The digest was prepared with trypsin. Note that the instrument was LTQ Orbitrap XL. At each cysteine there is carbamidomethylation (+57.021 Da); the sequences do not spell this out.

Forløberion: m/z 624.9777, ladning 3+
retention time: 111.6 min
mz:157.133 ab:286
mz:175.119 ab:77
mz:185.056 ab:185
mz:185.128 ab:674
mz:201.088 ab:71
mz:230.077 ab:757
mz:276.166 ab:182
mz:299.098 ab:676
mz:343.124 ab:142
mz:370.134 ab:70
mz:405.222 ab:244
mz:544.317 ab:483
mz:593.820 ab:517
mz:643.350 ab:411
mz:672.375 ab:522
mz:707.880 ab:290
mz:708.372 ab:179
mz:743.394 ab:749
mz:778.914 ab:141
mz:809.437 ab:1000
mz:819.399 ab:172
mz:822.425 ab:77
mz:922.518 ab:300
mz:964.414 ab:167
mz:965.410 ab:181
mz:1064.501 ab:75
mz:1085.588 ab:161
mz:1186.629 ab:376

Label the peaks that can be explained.
175.119 y1 +R, 544.317 y5, 672.375 y6 +Q, 809.437 y7 +H, 405.222 y7^2, 922.518 y8 +L, 1085.588 y9 +Y, 1186.629 y10 +T, 593.820 y10^2, 643.350 y11^2 +V, 707.880 y12^2 +E, 743.394 y13^2 +A, 778.914 y14^2 +A, 822.425 y15^2 +S, 230.077 b2 +DN, 1064.501 b10, 299.098 b3-18, 370.134 b4-18, 157.133 internal-IA-28, 185.128 internal-IA, 201.088 internal-AE

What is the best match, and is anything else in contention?
1) DNSAAEVTYLHQGIAQR (99%)

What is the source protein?
Small heat shock protein IbpA (ibpA, Q88LF1), residues 82 to 98.